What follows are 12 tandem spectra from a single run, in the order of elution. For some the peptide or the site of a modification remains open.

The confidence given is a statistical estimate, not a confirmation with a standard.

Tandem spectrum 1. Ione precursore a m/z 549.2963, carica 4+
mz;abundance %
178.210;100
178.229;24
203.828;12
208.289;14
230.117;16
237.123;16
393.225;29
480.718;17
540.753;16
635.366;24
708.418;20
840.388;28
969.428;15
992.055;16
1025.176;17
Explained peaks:
- y3, 393.225
- y4, 635.366
- b3, 230.117
Suggested sequence: GATYGKPVHHGVNQLK(+114.04)FAR (tentative)

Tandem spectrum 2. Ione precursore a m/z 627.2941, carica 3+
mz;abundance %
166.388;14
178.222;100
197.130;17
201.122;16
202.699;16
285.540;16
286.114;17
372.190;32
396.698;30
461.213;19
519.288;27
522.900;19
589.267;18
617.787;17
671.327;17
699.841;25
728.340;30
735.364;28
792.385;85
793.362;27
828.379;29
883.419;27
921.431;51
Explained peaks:
- y4, 519.288
- y6, 735.364
- y7, 792.385
- y7++, 396.698
- y8, 921.431
- y8++, 461.213
- y11++, 728.340
- y13++, 828.379
- a2, 197.130
- internal EK(+114.04), 372.190
Suggested sequence: (-17.03)-QLAEK(+114.04)EYEGSEDTRK (good)
Modified residues: cyclisation to pyroglutamate on the N-terminus and a diglycine remnant of ubiquitin on K5; Mass error: +0.5 ppm; Order not fixed by the main ion series: Q1-L2, A3-E4, K5-Y7, S10-E11, D12-K15

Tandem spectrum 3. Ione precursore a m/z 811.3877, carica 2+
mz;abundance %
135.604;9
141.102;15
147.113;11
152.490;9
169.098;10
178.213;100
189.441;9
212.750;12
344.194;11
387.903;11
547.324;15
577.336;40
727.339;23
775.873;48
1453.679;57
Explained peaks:
- y1, 147.113
- y4, 547.324
- y10, 1453.679
- y10++, 727.339
- y11++, 775.873
- b2, 169.098
- a2, 141.102
Suggested sequence: APPC(+57.02)EYK(+114.04)DWLTK (good)
Modified residues: carbamidomethylation on C4 and a diglycine remnant of ubiquitin on K7; Mass error: +0.1 ppm; Order not fixed by the main ion series: P3-D8, W9-T11

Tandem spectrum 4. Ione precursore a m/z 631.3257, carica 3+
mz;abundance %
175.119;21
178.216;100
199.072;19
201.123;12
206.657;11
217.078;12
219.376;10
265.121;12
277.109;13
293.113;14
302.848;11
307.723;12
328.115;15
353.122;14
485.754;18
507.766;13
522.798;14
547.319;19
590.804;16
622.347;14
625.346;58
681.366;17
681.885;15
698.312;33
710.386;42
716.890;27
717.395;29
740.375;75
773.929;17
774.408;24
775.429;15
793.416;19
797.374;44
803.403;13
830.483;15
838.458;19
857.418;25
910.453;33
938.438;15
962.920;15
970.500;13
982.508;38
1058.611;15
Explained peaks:
- y1, 175.119
- y5, 625.346
- y6, 740.375
- y7, 982.508
- y12++, 774.408
- b7, 698.312
- b8, 797.374
- b9, 910.453
Suggested sequence: ATATHTDVLK(+114.04)DGFVFR (good)
Modified residues: a diglycine remnant of ubiquitin on K10; Mass error: -1.9 ppm; Order not fixed by the main ion series: A1-T4, H5-D7, G12-F15

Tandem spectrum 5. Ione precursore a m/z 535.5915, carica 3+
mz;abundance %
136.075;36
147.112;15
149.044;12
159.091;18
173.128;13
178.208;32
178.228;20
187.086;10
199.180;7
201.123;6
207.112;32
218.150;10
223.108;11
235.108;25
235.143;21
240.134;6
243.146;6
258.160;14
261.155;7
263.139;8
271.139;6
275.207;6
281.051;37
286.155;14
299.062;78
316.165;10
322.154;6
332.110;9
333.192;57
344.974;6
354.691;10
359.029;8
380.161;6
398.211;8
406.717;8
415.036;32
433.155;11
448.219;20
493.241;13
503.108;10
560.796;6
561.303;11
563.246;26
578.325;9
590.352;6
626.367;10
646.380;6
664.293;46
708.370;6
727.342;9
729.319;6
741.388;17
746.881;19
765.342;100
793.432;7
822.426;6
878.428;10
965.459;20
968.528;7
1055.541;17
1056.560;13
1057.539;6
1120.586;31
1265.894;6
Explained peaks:
- y1, 147.112
- y2, 333.192
- y3, 448.219
- y4, 563.246
- y5, 664.293
- y6, 765.342
- y7, 878.428
- y8, 965.459
- b2, 235.108
- b5, 727.342
- y2-NH3, 316.165
- b3-H2O, 380.161
- a2, 207.112
- internal SI-CO, 173.128
- internal SI, 201.123
- internal TDD, 332.110
- internal TTDD, 433.155
- internal SYK(+114.04), 493.241
- Y immonium, 136.075
- W immonium, 159.091
Suggested sequence: FSYK(+114.04)SITTDDWK (firm)
Modified residues: a diglycine remnant of ubiquitin on K4; Mass error: +0.5 ppm; Order not fixed by the main ion series: F1-S2, Y3-K4

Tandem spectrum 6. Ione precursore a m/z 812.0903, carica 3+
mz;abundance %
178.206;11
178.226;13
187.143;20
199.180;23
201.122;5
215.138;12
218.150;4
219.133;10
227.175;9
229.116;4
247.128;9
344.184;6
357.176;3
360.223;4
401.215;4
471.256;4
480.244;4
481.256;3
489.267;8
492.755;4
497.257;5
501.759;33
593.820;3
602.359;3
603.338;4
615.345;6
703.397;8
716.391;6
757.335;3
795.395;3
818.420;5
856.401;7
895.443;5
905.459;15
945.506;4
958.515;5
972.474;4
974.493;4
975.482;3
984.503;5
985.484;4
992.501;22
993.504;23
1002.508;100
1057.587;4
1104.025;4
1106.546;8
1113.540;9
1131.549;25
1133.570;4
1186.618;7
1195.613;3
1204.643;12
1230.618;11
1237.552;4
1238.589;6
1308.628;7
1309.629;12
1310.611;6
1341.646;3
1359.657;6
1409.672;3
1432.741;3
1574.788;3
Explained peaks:
- y11, 1432.741
- y16++, 975.482
- b2, 201.122
- b8, 818.420
- b10, 1002.508
- b11, 1131.549
- b10-H2O, 984.503
- b10-NH3, 985.484
- b11-H2O, 1113.540
Suggested sequence: LSGLNAFDIAEELVKTM(+15.99)DLPK(+114.04) (fair)

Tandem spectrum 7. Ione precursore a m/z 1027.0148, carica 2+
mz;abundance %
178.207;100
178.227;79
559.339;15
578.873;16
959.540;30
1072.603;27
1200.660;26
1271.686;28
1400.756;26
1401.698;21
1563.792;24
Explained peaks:
- y7, 959.540
- y8, 1072.603
- y9, 1200.660
- y10, 1271.686
- y11, 1400.756
- y12, 1563.792
Suggested sequence: DSISSYEAQITALK(+114.04)QER (good)
Modified residues: a diglycine remnant of ubiquitin on K14; Mass error: +1.3 ppm; Order not fixed by the main ion series: D1-S5, T11-R17

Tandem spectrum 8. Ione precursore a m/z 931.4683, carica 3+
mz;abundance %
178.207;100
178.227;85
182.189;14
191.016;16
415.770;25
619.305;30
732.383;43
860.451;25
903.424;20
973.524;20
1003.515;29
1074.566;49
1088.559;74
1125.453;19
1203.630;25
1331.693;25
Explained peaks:
- y5, 619.305
- y6, 732.383
- y7, 860.451
- y8, 973.524
- y11, 1331.693
- b8, 1003.515
- b9, 1074.566
Suggested sequence: YAK(+114.04)DALNLAQMQEQTLQLEQQSK (good)
Modified residues: a diglycine remnant of ubiquitin on K3; Mass error: +0.7 ppm; Order not fixed by the main ion series: Y1-L8, Q10-Q12, E13-T15, E19-K23

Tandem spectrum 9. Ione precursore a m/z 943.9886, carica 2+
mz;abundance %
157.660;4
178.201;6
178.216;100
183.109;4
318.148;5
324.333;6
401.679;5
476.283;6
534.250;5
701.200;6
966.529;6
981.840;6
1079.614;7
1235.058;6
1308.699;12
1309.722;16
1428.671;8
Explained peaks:
- y3, 476.283
- y7, 966.529
- y8, 1079.614
- y10, 1308.699
Suggested sequence: FC(+57.02)TGLTQIETLFK(+114.04)SK (fair); or FC(+57.02)TGLTQIETLFKSK(+114.04) (speculative)
These differ only in where the modification sits.

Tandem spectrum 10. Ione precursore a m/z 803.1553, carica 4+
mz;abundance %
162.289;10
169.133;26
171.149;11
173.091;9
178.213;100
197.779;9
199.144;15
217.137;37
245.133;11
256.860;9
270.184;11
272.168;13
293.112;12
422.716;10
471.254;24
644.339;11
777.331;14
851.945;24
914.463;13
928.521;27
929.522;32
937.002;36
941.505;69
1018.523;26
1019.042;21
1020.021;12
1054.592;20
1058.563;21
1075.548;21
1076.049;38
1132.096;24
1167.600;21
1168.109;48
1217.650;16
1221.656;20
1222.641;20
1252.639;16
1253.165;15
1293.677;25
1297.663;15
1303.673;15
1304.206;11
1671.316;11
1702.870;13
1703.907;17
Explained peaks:
- y2, 272.168
- y5, 644.339
- y8, 941.505
- y8++, 471.254
- y9, 1054.592
- y11, 1297.663
- y13, 1702.870
- y13++, 851.945
- y15++, 937.002
- y16++, 1018.523
- y17++, 1075.548
- y18++, 1132.096
- y19++, 1167.600
- y21++, 1252.639
- b2, 245.133
- b7, 777.331
- a2, 217.137
- internal TA, 173.091
- y17++ isotope, 1076.049
- y19++ isotope, 1168.109
Suggested sequence: LMNDMTAVALNYGIYK(+114.04)QDLPSLDEKPR (firm)
Modified residues: a diglycine remnant of ubiquitin on K16; Mass error: +0.8 ppm; Order not fixed by the main ion series: L1-M2, N3-T6, G13-I14, Y15-K16, Q17-D18, P20-L22, D23-K25, P26-R27

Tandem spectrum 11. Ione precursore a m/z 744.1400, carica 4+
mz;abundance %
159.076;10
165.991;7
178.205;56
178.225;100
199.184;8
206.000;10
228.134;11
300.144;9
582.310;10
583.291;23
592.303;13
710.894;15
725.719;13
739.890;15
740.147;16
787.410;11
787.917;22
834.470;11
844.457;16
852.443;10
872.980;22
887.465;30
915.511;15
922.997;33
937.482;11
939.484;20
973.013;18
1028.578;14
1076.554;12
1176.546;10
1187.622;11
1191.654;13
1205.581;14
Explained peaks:
- y5, 592.303
- y7, 852.443
- y8, 939.484
- y9, 1076.554
- y10, 1205.581
- y14++, 787.410
- y16++, 887.465
- y17++, 922.997
- y21++, 1187.622
- b21++, 1191.654
- b5-H2O, 582.310
- b5-NH3, 583.291
- precursor-NH3++++, 739.890
- precursor-NH3++++ isotope, 740.147
Suggested sequence: QMINLAESK(+114.04)ASLAAILEHSLFSTEQK (good)
Modified residues: a diglycine remnant of ubiquitin on K9; Mass error: +1.1 ppm; Order not fixed by the main ion series: Q1-L5, A6-K9, S11-L12, A13-L16, L20-F21, S22-K26

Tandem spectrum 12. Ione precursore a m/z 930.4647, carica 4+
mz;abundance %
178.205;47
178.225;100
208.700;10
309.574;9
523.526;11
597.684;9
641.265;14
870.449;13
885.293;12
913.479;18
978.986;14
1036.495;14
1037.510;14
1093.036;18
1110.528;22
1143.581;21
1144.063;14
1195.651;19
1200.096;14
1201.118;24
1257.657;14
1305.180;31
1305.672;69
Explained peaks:
- y15++, 978.986
- y16++, 1036.495
- y17++, 1093.036
- y18++, 1143.581
- y19++, 1200.096
- y21++, 1305.180
- y21+++, 870.449
- b5, 641.265
- b9, 1110.528
- y21++ isotope, 1305.672
Suggested sequence: TNFDYLQEVPILTLDVNEDFK(+114.04)DKYESLVEK (speculative); or TNFDYLQEVPILTLDVNEDFKDK(+114.04)YESLVEK (speculative); or TNFDYLQEVPILTLDVNEDFKDKYESLVEK(+114.04) (speculative)
These differ only in where the modification sits.

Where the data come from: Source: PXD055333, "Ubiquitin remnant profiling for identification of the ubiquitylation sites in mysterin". Derived from Homo sapiens. The proteins underwent trypsin digestion. Instrument = Orbitrap Fusion Lumos; fragmentation = HCD.